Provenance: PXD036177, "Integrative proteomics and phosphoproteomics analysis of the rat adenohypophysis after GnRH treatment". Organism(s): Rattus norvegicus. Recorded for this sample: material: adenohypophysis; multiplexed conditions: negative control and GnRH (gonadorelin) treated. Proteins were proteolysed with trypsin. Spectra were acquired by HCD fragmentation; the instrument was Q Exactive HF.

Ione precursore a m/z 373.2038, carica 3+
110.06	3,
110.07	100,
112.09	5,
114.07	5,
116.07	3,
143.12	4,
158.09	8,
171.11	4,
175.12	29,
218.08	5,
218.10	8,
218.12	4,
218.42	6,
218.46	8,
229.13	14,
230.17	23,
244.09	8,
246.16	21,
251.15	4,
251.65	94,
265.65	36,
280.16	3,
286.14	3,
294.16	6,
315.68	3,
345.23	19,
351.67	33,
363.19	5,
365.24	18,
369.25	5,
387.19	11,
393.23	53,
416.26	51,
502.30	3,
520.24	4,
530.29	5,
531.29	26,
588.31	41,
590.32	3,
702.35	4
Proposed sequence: [TMT6plex]-YHGDAVAR (99%)
Elemental formula: C46[13C]4H77N14[15N]O14; Share of listed intensity explained: 77%; Cleavages seen: 7 of 7; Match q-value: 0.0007; From protein: Methylcrotonoyl-CoA carboxylase beta chain, mitochondrial (Mccc2, Q5XIT9); Taxon: Rattus norvegicus; Observed mass: 1116.590 Da; Cleavage: one end was not made by the enzyme
Peaks accounted for: H immonium (110.07), b1 (393.23), y4 (416.26), y6 (588.31), b2^2+ (265.65), b4^2+ (351.67), y1 (175.12), y5 (531.29), cleaved tag (230.17), y2 (246.16), y3 (345.23), a1 (365.24), y2-NH3 (229.13), b5^2+ (387.19), internal GDA (244.09), y1-NH3 (158.09), b3^2+ (294.16), b2 (530.29), R-NH3 immonium (112.09), y7^2+ (363.19), b4 (702.35), internal AV (171.11), internal AV-CO (143.12), internal DAV (286.14), a2 (502.30)